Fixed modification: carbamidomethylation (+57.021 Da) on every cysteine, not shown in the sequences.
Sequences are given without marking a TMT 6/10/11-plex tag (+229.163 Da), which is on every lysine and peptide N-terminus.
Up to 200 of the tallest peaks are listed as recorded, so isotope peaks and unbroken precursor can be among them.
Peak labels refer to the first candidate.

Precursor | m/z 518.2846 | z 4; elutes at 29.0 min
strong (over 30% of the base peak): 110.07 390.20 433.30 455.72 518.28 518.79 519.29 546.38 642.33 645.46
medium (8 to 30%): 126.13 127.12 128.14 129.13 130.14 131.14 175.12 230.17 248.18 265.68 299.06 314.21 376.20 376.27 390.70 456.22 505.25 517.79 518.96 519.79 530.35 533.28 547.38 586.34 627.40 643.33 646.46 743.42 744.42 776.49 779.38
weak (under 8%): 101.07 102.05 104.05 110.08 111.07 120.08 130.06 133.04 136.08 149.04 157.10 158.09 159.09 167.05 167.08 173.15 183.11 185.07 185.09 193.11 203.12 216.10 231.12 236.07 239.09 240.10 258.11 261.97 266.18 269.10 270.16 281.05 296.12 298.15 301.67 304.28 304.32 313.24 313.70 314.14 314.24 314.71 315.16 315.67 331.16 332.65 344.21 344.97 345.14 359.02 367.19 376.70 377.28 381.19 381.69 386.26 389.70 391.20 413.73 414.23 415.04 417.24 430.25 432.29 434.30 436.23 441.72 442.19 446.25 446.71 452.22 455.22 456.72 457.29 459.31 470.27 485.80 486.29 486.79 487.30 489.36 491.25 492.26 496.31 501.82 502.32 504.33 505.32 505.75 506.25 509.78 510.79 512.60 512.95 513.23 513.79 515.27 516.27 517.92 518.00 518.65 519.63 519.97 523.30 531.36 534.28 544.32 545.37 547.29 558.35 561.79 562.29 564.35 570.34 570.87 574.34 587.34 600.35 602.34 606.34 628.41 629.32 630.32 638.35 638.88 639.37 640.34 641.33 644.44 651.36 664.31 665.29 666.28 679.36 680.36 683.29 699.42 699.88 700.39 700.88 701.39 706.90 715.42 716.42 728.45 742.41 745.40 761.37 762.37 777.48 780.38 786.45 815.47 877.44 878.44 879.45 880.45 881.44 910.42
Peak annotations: 101.07 immonium Q, 102.05 immonium E, 126.13 reporter ion, 127.12 reporter ion, 128.14 reporter ion, 129.13 reporter ion, 130.14 reporter ion, 131.14 reporter ion, 230.17 tag ion, 265.68 y_3 2+, 266.18 y_3 2+ 13C, 296.12 internal PSE-H2O, 314.14 internal PSE, 314.21 y_4 2+, 314.71 y_4 2+ 13C, 345.14 internal SEQ, 376.27 y_1, 377.28 y_1 13C, 433.30 y_2, 434.30 y_2 13C, 442.19 internal PSEQ, 446.25 b_2, 515.27 b_3-H2O, 518.28 parent 4+, 530.35 y_3, 531.36 y_3 13C, 533.28 b_3, 534.28 b_3 13C, 627.40 y_4, 628.41 y_4 13C, 715.42 a_5, 716.42 a_5 13C, 728.45 y_5, 743.42 b_5, 744.42 b_5 13C
Sequences that fit: {"TDSPLPSEQASTPPGK": "99%"}
Modified residues: only the fixed ones
Theoretical neutral mass: 2069.1046 Da
Mass error: +2.2 ppm
Bond coverage: 8 of 15
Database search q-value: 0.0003
Residues the ladder does not order: T1-D2, P4-L5, P6-S11

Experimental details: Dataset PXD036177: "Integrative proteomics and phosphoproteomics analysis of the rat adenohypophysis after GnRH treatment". The sample was taken from Rattus norvegicus. Experimental condition: material: adenohypophysis; multiplexed conditions: negative control and GnRH (gonadorelin) treated. Digestion was done with trypsin. These are HCD spectra acquired on Q Exactive HF.